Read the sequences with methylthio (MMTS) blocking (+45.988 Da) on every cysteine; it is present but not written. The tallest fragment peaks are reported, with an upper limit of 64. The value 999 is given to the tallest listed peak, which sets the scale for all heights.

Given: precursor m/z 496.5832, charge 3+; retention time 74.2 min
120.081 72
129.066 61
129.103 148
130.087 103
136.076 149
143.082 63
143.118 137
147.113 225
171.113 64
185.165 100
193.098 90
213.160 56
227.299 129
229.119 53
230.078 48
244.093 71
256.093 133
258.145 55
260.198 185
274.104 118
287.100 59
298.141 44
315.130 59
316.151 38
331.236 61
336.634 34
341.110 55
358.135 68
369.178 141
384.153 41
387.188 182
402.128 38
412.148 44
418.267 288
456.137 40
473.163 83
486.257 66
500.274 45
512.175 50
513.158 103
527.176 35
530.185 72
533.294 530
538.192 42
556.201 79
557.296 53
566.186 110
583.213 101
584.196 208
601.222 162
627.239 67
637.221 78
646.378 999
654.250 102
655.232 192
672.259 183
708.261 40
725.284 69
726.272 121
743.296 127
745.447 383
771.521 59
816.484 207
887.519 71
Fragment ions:
| m/z | ion |
|---|---|
| 147.113 | y1 |
| 260.198 | y2 |
| 331.236 | y3 |
| 418.267 | y4 |
| 533.294 | y5 |
| 646.378 | y6 |
| 745.447 | y7 |
| 816.484 | y8 |
| 887.519 | y9 |
| 129.066 | b2 |
| 244.093 | b3 |
| 358.135 | b4 |
| 473.163 | b5 |
| 530.185 | b6 |
| 601.222 | b7 |
| 672.259 | b8 |
| 743.296 | b9 |
| 129.103 | y1-H2O |
| 130.087 | y1-NH3 |
| 258.145 | y5-H2O^2+ |
| 557.296 | y12-NH3^2+ |
| 341.110 | b4-NH3 |
| 456.137 | b5-NH3 |
| 512.175 | b6-H2O |
| 513.158 | b6-NH3 |
| 583.213 | b7-H2O |
| 584.196 | b7-NH3 |
| 654.250 | b8-H2O |
| 655.232 | b8-NH3 |
| 725.284 | b9-H2O |
| 726.272 | b9-NH3 |
| 143.082 | internal AA |
| 143.118 | internal AV-CO |
| 171.113 | internal AV |
| 185.165 | internal VL-CO |
| 213.160 | internal VL |
| 229.119 | internal LD |
| 230.078 | internal DN |
| 256.093 | internal DSA-H2O |
| 274.104 | internal DSA |
| 287.100 | internal GDN |
| 298.141 | internal LDS-H2O |
| 315.130 | internal DGAA |
| 316.151 | internal LDS |
| 387.188 | internal LDSA |
| 402.128 | internal GDND |
Rank 1: AGDNDGAAAVLDSAIK
How sure: 99%
Formula: C61H102N18O25 | Calculated monoisotopic mass: 1486.7264 Da | Precursor error: +1.0 ppm | Precursor neutral mass: 1486.728 Da | Residues whose order the peaks leave open: A1-G2

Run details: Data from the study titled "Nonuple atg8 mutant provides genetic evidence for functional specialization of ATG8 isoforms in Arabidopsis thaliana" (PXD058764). Sample organism: Arabidopsis thaliana. Recorded for this sample: strain: Col-0; material: seedlings, 7-day-old; extract: streptavidin pull-down of biotinylated proteins, on-bead trypsin digest. The sample was digested using trypsin. Spectra were recorded on Orbitrap Exploris 480 using HCD fragmentation.